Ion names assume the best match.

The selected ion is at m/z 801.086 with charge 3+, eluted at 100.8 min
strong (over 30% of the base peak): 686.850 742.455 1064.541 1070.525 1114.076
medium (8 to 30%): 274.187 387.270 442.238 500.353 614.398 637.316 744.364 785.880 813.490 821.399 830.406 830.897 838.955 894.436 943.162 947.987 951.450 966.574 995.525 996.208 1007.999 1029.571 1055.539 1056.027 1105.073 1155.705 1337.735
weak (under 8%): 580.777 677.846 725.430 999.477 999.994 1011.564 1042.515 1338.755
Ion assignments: {"274.187": "y2", "387.270": "y3", "500.353": "y4", "614.398": "y5", "742.455": "y6", "813.490": "y7", "1029.571": "y9", "580.777": "b11^2", "637.316": "b12^2", "686.850": "b13^2", "744.364": "b14^2", "830.406": "b16^2", "894.436": "b17^2", "951.450": "b18^2", "1007.999": "b19^2", "1064.541": "b20^2", "1114.076": "b21^2", "725.430": "y6-17", "1011.564": "y9-18", "677.846": "b13-18^2", "785.880": "b15-18^2", "821.399": "b16-18^2", "999.477": "b19-17^2", "1055.539": "b20-18^2", "1056.027": "b20-17^2", "1105.073": "b21-18^2"}
First choice: AVLHFGMTSTDLVDTAQNLLVR (confidence 99%)
Chemical formula: C105H173N29O33S; Monoisotopic mass: 2400.2471 Da; Neutral mass: 2400.236 Da; Residues whose order the peaks leave open: A1-D11

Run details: Conditions of this sample: organism: acid mine drainage microbial community; material: biofilm; time: time point 0; setting: laboratory bioreactor, 40 °C, aerobic. Protease used: trypsin. For these measurements the instrument was LTQ Orbitrap Velos and fragmentation was done by CID.